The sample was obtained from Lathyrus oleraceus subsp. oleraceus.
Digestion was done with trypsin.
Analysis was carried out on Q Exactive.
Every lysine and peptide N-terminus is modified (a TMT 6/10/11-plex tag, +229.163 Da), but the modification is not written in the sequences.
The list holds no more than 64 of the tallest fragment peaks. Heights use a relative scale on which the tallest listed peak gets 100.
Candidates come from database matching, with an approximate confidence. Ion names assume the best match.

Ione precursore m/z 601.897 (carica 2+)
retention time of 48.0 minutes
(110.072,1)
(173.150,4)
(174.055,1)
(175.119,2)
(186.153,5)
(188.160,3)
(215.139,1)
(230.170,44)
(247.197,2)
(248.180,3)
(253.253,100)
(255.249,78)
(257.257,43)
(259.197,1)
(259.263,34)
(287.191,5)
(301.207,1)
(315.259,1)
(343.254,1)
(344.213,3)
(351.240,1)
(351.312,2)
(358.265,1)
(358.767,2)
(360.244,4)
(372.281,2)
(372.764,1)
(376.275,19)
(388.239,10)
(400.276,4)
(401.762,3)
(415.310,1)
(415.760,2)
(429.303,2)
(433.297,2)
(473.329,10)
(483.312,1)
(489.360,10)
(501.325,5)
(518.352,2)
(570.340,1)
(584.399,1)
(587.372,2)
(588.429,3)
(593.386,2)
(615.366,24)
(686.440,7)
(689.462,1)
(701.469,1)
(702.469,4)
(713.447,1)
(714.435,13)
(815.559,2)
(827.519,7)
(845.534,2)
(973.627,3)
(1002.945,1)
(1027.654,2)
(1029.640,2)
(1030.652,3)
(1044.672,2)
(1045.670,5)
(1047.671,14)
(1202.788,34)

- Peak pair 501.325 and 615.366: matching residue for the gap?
  That is a gap of 114.041, so it matches asparagine (N) (residue mass 114.043).

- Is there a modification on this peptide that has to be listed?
  No modification to report.

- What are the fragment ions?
  230.170 [intact tag], 1202.788 [prec], 615.366 [b4], 376.275 [y1], 714.435 [b5], 489.360 [y2], 388.239 [b2], 473.329 [a3], 686.440 [a5], 827.519 [b6], 501.325 [b3], 287.191 [b1], 360.244 [a2], 702.469 [y4], 588.429 [y3], 815.559 [y5], 587.372 [a4], 593.386 [prec-NH3++], 259.197 [a1], 483.312 [b3-H2O], 358.265 [y1-H2O]

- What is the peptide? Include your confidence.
  GTLNVLK [confident, 99%]

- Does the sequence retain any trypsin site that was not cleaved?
  The peptide contains none.

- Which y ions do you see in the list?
  y1, y2, y3, y4 and y5.

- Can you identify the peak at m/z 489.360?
  m/z 489.360 represents y2, namely the last 2 residues (LK), charge 1+.

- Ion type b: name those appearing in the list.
  b1, b2, b3, b4, b5 and b6.